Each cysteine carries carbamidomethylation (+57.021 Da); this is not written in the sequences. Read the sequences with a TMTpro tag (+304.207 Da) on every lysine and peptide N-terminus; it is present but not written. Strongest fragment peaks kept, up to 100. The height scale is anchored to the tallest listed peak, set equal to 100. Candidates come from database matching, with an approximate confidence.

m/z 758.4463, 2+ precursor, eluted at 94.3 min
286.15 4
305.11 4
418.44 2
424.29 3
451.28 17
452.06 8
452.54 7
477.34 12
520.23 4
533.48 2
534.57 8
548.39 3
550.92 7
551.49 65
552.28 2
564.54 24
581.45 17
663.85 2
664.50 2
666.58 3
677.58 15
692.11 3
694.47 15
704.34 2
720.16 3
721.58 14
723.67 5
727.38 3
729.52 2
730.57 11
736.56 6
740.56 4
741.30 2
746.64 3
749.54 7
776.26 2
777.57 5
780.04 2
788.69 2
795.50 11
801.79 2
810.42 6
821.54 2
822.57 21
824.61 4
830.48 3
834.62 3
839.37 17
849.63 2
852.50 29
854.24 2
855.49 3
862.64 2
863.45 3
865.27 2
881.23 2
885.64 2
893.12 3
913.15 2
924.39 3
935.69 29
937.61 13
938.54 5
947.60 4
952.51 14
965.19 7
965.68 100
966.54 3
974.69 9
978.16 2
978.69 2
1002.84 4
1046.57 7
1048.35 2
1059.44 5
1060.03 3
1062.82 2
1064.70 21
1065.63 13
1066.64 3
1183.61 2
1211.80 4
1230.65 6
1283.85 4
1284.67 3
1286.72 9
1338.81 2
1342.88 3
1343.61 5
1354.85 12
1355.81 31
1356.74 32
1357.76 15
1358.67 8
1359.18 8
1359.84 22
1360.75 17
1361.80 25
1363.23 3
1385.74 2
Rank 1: M[Oxidation]VICQLK
Confidence: 0.99
Mods: oxidation on M1; Molecular formula: C54[13C]14H120N12[15N]4O17S2; Calculated mass: 1514.8810 Da; Mass error: -1.9 ppm; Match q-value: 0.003; Source protein: Tesmin (Tesmin, Q9WTJ6); Protein positions: 181-187; Residues whose order the peaks leave open: none
Peak assignments: a1 at 424.29; y1 at 451.28; b2 at 551.49; y2 at 564.54; b3 at 664.50; b4 at 824.61; y4 at 852.50; b5 at 952.51; y5 at 965.68; y5+i at 966.54; y6 at 1064.70

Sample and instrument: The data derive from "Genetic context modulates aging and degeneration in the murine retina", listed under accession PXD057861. Organism of origin: Mus musculus. Conditions of this sample: material: retina; mixed conditions: nine mouse strains at 4, 12 and 18 months, both sexes, plus pooled carrier channel. The proteins were cleaved with trypsin. MS2 spectra: CID, acquired on Orbitrap Eclipse. Fragment m/z values are accurate only to about 0.5.